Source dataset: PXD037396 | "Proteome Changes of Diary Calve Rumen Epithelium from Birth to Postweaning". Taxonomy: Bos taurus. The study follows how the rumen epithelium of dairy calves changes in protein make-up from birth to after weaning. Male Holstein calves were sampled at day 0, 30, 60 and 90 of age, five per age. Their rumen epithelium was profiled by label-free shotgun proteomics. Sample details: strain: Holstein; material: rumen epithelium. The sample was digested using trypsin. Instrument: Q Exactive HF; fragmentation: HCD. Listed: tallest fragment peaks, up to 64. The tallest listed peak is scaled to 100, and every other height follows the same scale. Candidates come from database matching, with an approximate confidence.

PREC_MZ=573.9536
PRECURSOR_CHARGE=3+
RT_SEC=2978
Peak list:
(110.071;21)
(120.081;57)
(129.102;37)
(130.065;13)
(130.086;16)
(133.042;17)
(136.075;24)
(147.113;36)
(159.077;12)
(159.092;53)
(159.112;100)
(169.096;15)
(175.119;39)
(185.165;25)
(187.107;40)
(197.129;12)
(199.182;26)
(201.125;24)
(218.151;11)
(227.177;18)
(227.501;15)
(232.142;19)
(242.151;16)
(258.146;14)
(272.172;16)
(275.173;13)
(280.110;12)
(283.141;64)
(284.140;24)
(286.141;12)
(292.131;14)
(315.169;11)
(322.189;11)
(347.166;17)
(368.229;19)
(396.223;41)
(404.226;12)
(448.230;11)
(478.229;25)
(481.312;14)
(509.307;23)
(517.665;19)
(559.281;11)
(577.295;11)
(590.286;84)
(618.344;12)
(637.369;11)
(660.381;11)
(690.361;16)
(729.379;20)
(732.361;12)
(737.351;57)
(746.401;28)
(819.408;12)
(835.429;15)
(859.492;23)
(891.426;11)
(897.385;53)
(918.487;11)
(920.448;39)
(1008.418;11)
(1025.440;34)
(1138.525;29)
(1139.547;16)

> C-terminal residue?
Arginine, R.

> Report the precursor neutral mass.
Subtract 1.00728 from the m/z and multiply the result by 3: 1718.839 Da.

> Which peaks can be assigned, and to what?
Imm-F = 120.08 | Imm-C(cam) = 133.04 | a2 = 159.11 | b2-18 = 169.10 | y1 = 175.12 | b2 = 187.11 | internal PAN = 283.14 | internal PANL = 396.22 | y3 = 404.23 | internal PANLL = 509.31 | y5 = 590.29 | y6 = 737.35 | y7 = 897.39 | y8-17 = 1008.42 | y8 = 1025.44 | y9 = 1138.53

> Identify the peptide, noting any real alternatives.
SVPANLLQC[+57.0215]FGEQTR
Assignment confidence: confident, 99%

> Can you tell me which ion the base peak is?
The peak at m/z 159.112 is assigned to a2, which represents the first 2 residues (SV), charge 1+, minus CO.

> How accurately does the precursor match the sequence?
The m/z calculates to 573.9543, so the error is -1.2 ppm.

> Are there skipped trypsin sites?
No.